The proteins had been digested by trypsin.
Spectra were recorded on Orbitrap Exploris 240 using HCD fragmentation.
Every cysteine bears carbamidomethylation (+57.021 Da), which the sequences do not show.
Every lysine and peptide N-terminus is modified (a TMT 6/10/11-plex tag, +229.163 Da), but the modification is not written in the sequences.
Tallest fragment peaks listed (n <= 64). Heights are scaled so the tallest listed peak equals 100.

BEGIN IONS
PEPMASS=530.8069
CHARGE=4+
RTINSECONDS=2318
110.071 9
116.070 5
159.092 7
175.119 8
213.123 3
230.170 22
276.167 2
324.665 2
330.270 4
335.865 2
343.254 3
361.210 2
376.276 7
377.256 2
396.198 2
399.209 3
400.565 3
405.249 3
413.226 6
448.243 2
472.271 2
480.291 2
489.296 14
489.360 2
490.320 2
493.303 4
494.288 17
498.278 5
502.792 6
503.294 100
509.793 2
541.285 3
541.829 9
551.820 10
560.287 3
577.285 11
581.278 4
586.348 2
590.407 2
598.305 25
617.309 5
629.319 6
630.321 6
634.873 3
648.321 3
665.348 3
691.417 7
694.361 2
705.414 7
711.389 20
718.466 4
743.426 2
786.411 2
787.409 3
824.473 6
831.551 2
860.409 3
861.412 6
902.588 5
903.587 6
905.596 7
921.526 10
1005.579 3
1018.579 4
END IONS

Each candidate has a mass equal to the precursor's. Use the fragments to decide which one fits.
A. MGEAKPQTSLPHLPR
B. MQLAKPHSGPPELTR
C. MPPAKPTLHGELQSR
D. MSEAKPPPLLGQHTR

Choice D (MSEAKPPPLLGQHTR). Totals of matched b and y ions: 2 for A, 3 for B, 3 for C and 18 for D.

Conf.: high, 99%
Peak annotations:
m/z 175.119: y1
m/z 276.167: y2
m/z 413.226: y3
m/z 541.285: y4
m/z 598.305: y5
m/z 711.389: y6
m/z 824.473: y7
m/z 921.526: y8
m/z 1018.579: y9
m/z 509.793: y9²⁺
m/z 361.210: b1
m/z 448.243: b2
m/z 577.285: b3
m/z 648.321: b4
m/z 1005.579: b5
m/z 503.294: b5²⁺
m/z 551.820: b6²⁺
m/z 705.414: b9²⁺
m/z 396.198: y3-NH3
m/z 581.278: y5-NH3
m/z 694.361: y6-NH3
m/z 494.288: b5-H2O²⁺
m/z 405.249: int. PPPL
m/z 110.071: Imm-H
m/z 230.170: cleaved tag